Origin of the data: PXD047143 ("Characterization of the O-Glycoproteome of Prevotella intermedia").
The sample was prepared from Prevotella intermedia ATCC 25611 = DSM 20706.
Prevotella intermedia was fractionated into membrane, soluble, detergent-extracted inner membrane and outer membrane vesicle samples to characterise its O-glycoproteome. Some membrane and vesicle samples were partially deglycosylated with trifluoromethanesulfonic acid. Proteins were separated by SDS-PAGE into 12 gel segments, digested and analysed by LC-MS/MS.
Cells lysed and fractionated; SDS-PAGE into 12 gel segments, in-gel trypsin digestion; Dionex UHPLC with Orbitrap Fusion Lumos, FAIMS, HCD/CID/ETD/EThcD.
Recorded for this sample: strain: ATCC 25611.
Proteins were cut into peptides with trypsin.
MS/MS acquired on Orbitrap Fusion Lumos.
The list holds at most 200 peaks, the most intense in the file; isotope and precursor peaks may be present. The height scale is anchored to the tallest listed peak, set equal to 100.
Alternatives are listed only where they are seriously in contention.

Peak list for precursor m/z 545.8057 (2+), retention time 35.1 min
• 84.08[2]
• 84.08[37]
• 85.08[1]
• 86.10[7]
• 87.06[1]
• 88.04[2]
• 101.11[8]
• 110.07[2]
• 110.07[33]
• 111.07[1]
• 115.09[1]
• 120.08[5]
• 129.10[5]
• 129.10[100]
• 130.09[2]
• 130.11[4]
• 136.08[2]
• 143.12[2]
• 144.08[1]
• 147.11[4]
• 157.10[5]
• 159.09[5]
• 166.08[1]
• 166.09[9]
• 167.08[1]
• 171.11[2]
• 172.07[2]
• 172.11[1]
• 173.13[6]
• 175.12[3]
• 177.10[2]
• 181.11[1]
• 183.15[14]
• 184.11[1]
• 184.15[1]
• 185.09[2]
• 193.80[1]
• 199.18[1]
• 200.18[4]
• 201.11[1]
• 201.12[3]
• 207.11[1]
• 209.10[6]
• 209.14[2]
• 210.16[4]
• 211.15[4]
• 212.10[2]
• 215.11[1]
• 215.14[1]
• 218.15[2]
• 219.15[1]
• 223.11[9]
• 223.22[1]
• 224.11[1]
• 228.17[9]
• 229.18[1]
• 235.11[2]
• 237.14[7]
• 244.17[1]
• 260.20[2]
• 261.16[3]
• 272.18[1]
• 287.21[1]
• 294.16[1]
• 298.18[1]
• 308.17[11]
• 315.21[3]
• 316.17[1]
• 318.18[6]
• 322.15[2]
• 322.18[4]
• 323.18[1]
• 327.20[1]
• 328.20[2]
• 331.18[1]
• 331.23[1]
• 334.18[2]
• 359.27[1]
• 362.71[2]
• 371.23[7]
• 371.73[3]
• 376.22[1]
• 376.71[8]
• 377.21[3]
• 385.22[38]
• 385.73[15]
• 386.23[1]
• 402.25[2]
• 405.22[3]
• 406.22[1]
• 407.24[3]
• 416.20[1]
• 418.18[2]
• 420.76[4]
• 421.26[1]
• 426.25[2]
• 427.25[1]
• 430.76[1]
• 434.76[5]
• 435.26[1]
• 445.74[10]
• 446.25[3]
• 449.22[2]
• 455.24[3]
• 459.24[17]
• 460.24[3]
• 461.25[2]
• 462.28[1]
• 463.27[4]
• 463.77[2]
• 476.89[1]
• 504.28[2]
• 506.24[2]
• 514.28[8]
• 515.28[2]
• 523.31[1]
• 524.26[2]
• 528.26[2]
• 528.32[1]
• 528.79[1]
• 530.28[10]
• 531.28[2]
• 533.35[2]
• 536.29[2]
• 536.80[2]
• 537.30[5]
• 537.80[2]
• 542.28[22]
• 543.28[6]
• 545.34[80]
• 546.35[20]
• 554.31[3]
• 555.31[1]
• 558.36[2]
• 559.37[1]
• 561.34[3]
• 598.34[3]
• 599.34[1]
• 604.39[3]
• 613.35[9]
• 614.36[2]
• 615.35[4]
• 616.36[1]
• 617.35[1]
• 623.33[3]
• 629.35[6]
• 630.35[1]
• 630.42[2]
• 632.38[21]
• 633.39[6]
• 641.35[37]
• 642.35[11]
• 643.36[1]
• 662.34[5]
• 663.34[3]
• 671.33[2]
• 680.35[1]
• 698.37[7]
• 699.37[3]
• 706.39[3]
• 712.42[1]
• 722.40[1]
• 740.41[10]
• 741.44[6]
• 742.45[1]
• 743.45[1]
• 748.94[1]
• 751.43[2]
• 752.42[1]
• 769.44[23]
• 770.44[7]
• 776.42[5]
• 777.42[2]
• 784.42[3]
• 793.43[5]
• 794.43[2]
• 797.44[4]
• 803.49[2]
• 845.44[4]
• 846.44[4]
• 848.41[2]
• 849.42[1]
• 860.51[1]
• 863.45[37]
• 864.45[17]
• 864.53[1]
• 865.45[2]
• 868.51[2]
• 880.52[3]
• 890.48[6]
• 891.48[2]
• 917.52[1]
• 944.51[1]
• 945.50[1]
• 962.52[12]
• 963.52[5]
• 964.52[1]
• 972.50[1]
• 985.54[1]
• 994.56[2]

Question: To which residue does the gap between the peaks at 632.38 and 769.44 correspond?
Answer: The gap equals 137.06 and corresponds to histidine (H), which has a residue mass of 137.06.

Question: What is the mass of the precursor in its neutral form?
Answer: 1089.597 Da, i.e. (m/z − 1.00728) × 2.

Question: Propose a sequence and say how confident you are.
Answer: KVSFVAHVGF [0.99]

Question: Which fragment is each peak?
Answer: 166.09 = y(1) +F | 223.11 = y(2) +G | 322.18 = y(3) +V | 459.24 = y(4) +H | 530.28 = y(5) +A | 629.35 = y(6) +V | 776.42 = y(7) +F | 863.45 = y(8) +S | 962.52 = y(9) +V | 228.17 = b(2) +KV | 315.21 = b(3) +S | 462.28 = b(4) +F | 561.34 = b(5) +V | 632.38 = b(6) +A | 769.44 = b(7) +H | 385.22 = b(7)²⁺ | 868.51 = b(8) +V | 434.76 = b(8)²⁺ | 463.27 = b(9)²⁺ +G | 845.44 = y(8)-H2O | 944.51 = y(9)-H2O | 210.16 = b(2)-H2O | 211.15 = b(2)-NH3 | 298.18 = b(3)-NH3 | 615.35 = b(6)-NH3 | 751.43 = b(7)-H2O | 752.42 = b(7)-NH3 | 376.22 = b(7)-H2O²⁺ | 376.71 = b(7)-NH3²⁺ | 426.25 = b(8)-NH3²⁺ | 101.11 = a(1) | 200.18 = a(2) | 287.21 = a(3) | 533.35 = a(5) | 604.39 = a(6) | 536.80 = precursor-H2O²⁺ | 537.30 = precursor-NH3²⁺ | 129.10 = int. VG-CO | 143.12 = int. VA-CO | 157.10 = int. VG | 171.11 = int. VA | 181.11 = int. AH-CO | 207.11 = int. SF-CO | 209.10 = int. AH | 209.14 = int. HV-CO | 235.11 = int. SF | 237.14 = int. HV | 294.16 = int. HVG | 308.17 = int. VAH | 316.17 = int. VSF-H2O | 334.18 = int. VSF | 405.22 = int. SFVA | 407.24 = int. VAHV | 455.24 = int. FVAH | 84.08 = immonium K-NH3 | 110.07 = immonium H | 120.08 = immonium F | 85.08 = immonium K-NH3 M+1 | 111.07 = immonium H M+1 | 130.11 = int. VG-CO M+1 | 224.11 = y(2) M+1 | 229.18 = b(2) M+1 | 323.18 = y(3) M+1 | 377.21 = b(7)-NH3²⁺ M+1 | 385.73 = b(7)²⁺ M+1 | 386.23 = b(7)²⁺ M+2 | 406.22 = int. SFVA M+1 | 435.26 = b(8)²⁺ M+1 | 460.24 = y(4) M+1 | 461.25 = y(4) M+2 | 463.77 = b(9)²⁺ M+1 | 531.28 = y(5) M+1 | 537.80 = precursor-NH3²⁺ M+1 | 616.36 = b(6)-NH3 M+1 | 630.35 = y(6) M+1 | 633.39 = b(6) M+1 | 770.44 = b(7) M+1 | 777.42 = y(7) M+1 | 864.45 = y(8) M+1 | 865.45 = y(8) M+2 | 963.52 = y(9) M+1 | 964.52 = y(9) M+2